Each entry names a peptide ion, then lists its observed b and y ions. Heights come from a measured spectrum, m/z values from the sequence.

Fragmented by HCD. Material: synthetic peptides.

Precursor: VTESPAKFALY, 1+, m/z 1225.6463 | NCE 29
201.1234: 8.0 (b2)
295.1652: 2.0 (y2)
330.1660: 5.0 (b3)
417.1980: 21.0 (b4)
513.2708: 10.0 (y4)
514.2507: 12.0 (b5)
585.2878: 29.0 (b6)
641.3657: 48.0 (y5)
712.4028: 2.0 (y6)
713.3828: 38.0 (b7)
809.4556: 58.0 (y7)
860.4512: 100.0 (b8)
896.4876: 24.0 (y8)
931.4883: 100.0 (b9)
1025.5303: 5.0 (y9)
1044.5724: 79.0 (b10)
1126.5779: 4.0 (y10)

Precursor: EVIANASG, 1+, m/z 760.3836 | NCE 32
163.0713: 4.0 (y2)
229.1183: 100.0 (b2)
234.1084: 13.0 (y3)
342.2024: 59.0 (b3)
348.1514: 11.0 (y4)
413.2395: 19.0 (b4)
419.1885: 9.0 (y5)
527.2824: 9.0 (b5)
532.2725: 5.0 (y6)
598.3195: 31.0 (b6)

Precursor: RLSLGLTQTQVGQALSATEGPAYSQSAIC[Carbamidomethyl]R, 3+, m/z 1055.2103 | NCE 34
175.1190: 30.0 (y1)
335.1496: 27.0 (y2)
357.2245: 8.0 (b3)
448.2337: 17.0 (y3)
470.3085: 8.0 (b4)
485.7876: 7.0 (b9²⁺)
519.2708: 16.0 (y4)
549.8170: 6.0 (b10²⁺)
576.7770: 11.0 (y10²⁺)
599.3511: 11.0 (b11²⁺)
606.3028: 28.0 (y5)
640.4141: 27.0 (b6)
727.4097: 30.0 (b14²⁺)
734.3614: 9.0 (y6)
741.4617: 18.0 (b7)
821.3934: 64.0 (y7)
869.5203: 24.0 (b8)
970.5680: 12.0 (b9)
984.4567: 40.0 (y8)
1098.6266: 37.0 (b10)
1152.5466: 63.0 (y10)
1197.6949: 30.0 (b11)
1209.5681: 100.0 (y11)
1254.7164: 15.0 (b12)
1338.6107: 30.0 (y12)
1382.7750: 13.0 (b13)
1439.6583: 27.0 (y13)
1453.8121: 12.0 (b14)
1510.6954: 14.0 (y14)
1597.7275: 15.0 (y15)

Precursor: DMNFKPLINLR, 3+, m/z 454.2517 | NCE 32
175.1190: 6.0 (y1)
247.0747: 7.0 (b2)
288.2030: 4.0 (y2)
361.1176: 4.0 (b3)
363.2371: 10.0 (y6²⁺)
402.2459: 24.0 (y3)
427.2845: 11.0 (y7²⁺)
500.8188: 2.0 (y8²⁺)
508.1860: 2.0 (b4)
515.3300: 17.0 (y4)
557.8402: 11.0 (y9²⁺)
725.4669: 100.0 (y6)
733.3338: 1.0 (b6)
846.4178: 2.0 (b7)
853.5618: 7.0 (y7)

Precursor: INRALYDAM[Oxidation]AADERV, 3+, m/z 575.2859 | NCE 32
118.0863: 8.0 (y1)
228.1343: 5.0 (b2)
274.1874: 8.0 (y2)
330.6692: 1.0 (y6²⁺)
384.2354: 5.0 (b3)
403.2299: 69.0 (y3)
404.1869: 7.0 (y7²⁺)
423.7271: 17.0 (b7²⁺)
439.7055: 3.0 (y8²⁺)
455.2725: 8.0 (b4)
459.2456: 14.0 (b8²⁺)
518.2569: 38.0 (y4)
532.7633: 8.0 (b9²⁺)
568.3566: 25.0 (b5)
589.2940: 66.0 (y5)
660.3311: 100.0 (y6)
731.4199: 13.0 (b6)
748.8618: 1.0 (y13²⁺)
805.8832: 3.0 (y14²⁺)
807.3665: 16.0 (y7)
846.4468: 53.0 (b7)
878.4036: 4.0 (y8)
917.4839: 43.0 (b8)
993.4306: 3.0 (y9)
1064.5193: 4.0 (b9)

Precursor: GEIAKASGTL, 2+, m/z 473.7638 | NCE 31
132.1019: 56.0 (y1)
187.0713: 58.0 (b2)
233.1496: 9.0 (y2)
300.1554: 23.0 (b3)
448.2402: 11.0 (y5)
576.3351: 30.0 (y6)
647.3723: 100.0 (y7)
657.3566: 9.0 (b7)
714.3781: 10.0 (b8)
760.4564: 42.0 (y8)
815.4258: 8.0 (b9)